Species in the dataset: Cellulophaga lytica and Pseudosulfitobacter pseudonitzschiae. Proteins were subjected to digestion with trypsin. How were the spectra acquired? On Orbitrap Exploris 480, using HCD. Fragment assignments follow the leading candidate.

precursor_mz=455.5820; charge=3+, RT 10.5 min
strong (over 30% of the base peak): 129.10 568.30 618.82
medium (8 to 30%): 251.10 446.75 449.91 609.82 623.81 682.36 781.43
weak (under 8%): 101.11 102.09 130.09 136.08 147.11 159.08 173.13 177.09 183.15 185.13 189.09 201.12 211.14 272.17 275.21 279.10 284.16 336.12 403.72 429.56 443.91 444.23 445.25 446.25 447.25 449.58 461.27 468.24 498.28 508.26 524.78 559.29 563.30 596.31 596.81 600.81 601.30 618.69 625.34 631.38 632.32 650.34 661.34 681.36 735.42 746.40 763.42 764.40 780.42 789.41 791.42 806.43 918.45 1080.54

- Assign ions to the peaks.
  y2 at 272.17; y6 at 806.43; y6++ at 403.72; y7++ at 468.24; y8++ at 524.78; y9++ at 568.30; y10++ at 618.82; y4-NH3 at 498.28; y5-NH3 at 661.34; y6-NH3 at 789.41; y7-NH3 at 918.45; y9-H2O++ at 559.29; y10-H2O++ at 609.82; a1 at 101.11; precursor-H2O+++ at 449.58; precursor-NH3+++ at 449.91; int(SL-CO) at 173.13; int(TS) at 189.09; int(SL) at 201.12; int(YS) at 251.10; Imm-Y at 136.08

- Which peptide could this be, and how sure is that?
  KTSLEQYSRPR (confidence 99%)

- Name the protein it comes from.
  DNA gyrase subunit A (gyrA, F0RHG5, Cellulophaga lytica), residues 625 to 635.